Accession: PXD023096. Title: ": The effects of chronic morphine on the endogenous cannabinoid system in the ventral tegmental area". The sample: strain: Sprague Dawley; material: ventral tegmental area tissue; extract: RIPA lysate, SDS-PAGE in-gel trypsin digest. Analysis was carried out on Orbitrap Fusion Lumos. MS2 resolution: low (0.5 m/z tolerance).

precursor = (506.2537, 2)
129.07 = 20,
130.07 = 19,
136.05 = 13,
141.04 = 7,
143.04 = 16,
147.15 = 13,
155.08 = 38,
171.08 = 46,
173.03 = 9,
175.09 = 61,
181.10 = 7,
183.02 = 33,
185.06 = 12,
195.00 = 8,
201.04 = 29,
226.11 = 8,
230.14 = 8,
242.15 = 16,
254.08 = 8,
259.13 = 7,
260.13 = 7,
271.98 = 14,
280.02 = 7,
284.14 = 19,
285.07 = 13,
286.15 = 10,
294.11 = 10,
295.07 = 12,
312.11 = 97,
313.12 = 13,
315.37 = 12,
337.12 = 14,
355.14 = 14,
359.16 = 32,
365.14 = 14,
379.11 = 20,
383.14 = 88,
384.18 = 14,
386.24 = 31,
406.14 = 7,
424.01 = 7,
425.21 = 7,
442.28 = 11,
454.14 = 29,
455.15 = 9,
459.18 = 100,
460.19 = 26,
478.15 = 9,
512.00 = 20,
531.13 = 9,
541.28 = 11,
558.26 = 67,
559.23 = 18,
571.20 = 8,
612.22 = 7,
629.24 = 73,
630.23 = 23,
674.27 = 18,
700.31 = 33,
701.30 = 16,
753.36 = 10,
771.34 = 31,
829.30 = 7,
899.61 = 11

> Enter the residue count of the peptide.
It contains 9 residues.

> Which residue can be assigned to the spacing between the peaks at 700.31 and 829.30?
The gap comes to 128.99. The residue that fits is glutamate (E), residue mass 129.04.

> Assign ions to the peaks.
155.08: a2; 175.09: y1; 183.02: b2; 284.14: a3; 294.11: b3-18 or y2-18; 295.07: y2-17 or b3-17; 312.11: y2 or b3; 315.37: y5^2+; 355.14: a4; 365.14: b4-18; 383.14: b4; 384.18: b4 13C; 406.14: y7-18^2+; 454.14: b5; 455.15: b5 13C; 459.18: y3; 460.19: y3 13C; 541.28: y4-17; 558.26: y4; 559.23: y4 13C; 612.22: y5-17; 629.24: y5; 630.23: y5 13C; 700.31: y6; 701.30: y6 13C; 829.30: y7

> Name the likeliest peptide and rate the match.
(-h2o)-EAEAAVFHR, confident

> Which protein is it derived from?
Pyruvate kinase PKM (Pkm, P11980), residues 384 to 392.

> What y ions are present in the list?
y1, y3, y4, y5, y6 and y7.

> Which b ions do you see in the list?
b2, b4 and b5.